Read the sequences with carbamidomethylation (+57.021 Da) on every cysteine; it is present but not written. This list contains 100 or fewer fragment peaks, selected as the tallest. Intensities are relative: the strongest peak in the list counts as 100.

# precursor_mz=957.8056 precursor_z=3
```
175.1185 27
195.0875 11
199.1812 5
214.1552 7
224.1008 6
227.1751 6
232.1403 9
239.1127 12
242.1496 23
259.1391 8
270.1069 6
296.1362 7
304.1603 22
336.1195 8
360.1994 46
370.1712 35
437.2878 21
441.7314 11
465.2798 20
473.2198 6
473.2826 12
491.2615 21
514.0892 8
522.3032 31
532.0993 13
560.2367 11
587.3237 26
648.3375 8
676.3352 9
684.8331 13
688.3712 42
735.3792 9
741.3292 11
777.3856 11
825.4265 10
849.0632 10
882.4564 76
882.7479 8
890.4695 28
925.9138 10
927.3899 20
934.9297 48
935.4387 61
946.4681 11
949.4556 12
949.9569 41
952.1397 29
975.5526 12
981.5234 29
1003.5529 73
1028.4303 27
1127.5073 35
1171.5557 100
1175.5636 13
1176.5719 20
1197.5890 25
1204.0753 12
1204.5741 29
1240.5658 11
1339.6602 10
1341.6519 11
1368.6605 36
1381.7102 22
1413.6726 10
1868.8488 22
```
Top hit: LITHGPDVGLPSGQMGNSEVGHTNIGAGR - 0.99
Modified residues: none | Chemical formula: C120H195N39O41S | Precursor mass error: -5.0 ppm | Matched intensity: 63% | Backbone bonds with an ion: 16 of 28 | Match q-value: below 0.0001 | Protein: 2,3-bisphosphoglycerate-independent phosphoglycerate mutase (gpmI, Q5LLW1) | Location: 46-74 | Protein's organism: Ruegeria pomeroyi | Residues the ladder does not order: T3-H4, P6-G9, P11-M15, G16-N17, S18-E19, G26-A27
Labelled peaks:
175.1185 y1
232.1403 y2
360.1994 y4
473.2826 y5
587.3237 y6
688.3712 y7
825.4265 y8
882.4564 y9
441.7314 y9²⁺
981.5234 y10
491.2615 y10²⁺
1197.5890 y12
1368.6605 y14
684.8331 y14²⁺
1868.8488 y19
934.9297 y19²⁺
1175.5636 y24²⁺
1204.0753 y25²⁺
227.1751 b2
465.2798 b4
522.3032 b5
890.4695 b9
1003.5529 b10
199.1812 a2
437.2878 a4
952.1397 parent-NH3³⁺
195.0875 int HG
239.1127 int TH
242.1496 int IGA
270.1069 int GPD
296.1362 int THG
370.1712 int PSGQ
935.4387 y19²⁺ 13C
1204.5741 y25²⁺ 13C

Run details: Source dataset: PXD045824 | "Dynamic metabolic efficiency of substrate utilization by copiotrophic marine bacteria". Species listed for the study: Alteromonas macleodii and Ruegeria pomeroyi DSS-3. Recorded for this sample: strain: DSS-3; material: cells; medium: acetate. The proteins underwent trypsin digestion. Instrument of acquisition: Orbitrap Fusion.